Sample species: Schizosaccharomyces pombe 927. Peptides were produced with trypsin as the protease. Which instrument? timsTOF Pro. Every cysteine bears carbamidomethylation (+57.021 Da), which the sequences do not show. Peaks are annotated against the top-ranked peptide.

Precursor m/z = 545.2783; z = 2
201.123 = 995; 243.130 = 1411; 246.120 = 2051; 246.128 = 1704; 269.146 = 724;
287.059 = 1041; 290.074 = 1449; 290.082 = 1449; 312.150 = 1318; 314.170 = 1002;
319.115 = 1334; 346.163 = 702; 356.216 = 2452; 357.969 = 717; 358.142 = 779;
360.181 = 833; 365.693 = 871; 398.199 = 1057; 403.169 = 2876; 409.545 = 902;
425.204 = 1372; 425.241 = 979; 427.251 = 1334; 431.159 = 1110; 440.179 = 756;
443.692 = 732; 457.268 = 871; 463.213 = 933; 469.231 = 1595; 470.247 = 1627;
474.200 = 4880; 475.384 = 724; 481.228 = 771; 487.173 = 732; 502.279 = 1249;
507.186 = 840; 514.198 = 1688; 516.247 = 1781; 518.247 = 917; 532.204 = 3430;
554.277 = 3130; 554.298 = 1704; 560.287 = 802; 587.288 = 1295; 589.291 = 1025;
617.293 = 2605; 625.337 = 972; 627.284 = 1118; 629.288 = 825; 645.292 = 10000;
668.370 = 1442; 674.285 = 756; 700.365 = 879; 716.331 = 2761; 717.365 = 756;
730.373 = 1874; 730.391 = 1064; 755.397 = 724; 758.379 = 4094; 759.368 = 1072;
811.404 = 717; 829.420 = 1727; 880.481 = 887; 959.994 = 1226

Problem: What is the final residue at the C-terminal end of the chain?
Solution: Glutamate (E).

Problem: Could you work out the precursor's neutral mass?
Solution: The value is 1088.542 Da, the product of (m/z − 1.00728) and 2.

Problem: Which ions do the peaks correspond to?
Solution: 645.292: b5; 474.200: internal-ECIA; 758.379: b6; 532.204: internal-EIEC; 716.331: y6-H2O; 617.293: a5; 356.216: b3; 516.247: internal-IECI; 829.420: b7; 243.130: b2; 427.251: y4-H2O; 587.288: y5-H2O; 627.284: b5-H2O; 314.170: y3-H2O; 811.404: b7-H2O

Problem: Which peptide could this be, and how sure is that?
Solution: IEIECIALE
Confidence in the match: secure, 98%

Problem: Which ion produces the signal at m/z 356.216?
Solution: You are looking at b3 at m/z 356.216, which corresponds to the first 3 residues (IEI), charge 1+.